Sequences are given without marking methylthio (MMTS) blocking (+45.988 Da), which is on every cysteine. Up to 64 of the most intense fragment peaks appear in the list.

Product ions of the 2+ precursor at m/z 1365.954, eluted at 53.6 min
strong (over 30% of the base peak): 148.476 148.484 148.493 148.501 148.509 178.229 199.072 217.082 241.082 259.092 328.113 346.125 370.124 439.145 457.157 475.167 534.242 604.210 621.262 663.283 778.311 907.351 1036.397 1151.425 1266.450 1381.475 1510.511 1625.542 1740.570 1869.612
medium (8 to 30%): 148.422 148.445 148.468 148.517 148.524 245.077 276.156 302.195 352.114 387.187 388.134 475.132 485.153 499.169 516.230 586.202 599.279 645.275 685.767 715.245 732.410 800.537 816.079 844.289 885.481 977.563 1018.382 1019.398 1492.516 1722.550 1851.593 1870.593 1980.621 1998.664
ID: EESEEEEEDDEDDDEEDEEEEK (prob. 99%)
Molecular formula: C103H147N23O64 | Matched intensity: 67% | Organism: Mus musculus | Observed mass: 2729.893 Da | Stretches of unproven order: E21-K22
Assigned peaks:
b2 259.092
y14 1740.570
y13 1625.542
internal ES 217.082
y4 534.242
b3-H2O 328.113
b3 346.125
y11 1381.475
y12 1510.511
y7 907.351
y6 778.311
y8 1036.397
y15 1869.612
y9 1151.425
b4-H2O 457.157
y5 663.283
y10 1266.450
internal EEE-H2O 370.124
internal ES-H2O 199.072
b4 475.167
b2-H2O 241.082
b5 604.210
internal EEE 388.134
y3-H2O 387.187
y2 276.156
y8-H2O 1018.382
b5-H2O 586.202
y16 1998.664
y12-H2O 1492.516
y14-H2O 1722.550
y15-H2O 1851.593
y4-H2O 516.230
internal DDED 475.132
y5-H2O 645.275
internal ED 245.077
b6-H2O 715.245
b7-H2O 844.289

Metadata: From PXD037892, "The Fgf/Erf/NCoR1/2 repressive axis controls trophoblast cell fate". Sample organism: Mus musculus. Sample details: strain: TSGFP trophoblast stem cell line; material: trophoblast stem cells; genotype: Tbl1x-3xFlag overexpression; treatment: PD0325901; dose: 3 µM; extract: anti-FLAG co-immunoprecipitation of nuclear extract, on-bead digest; method: Orbitrap Fusion Lumos. The digesting enzyme was trypsin. Fragmentation: HCD.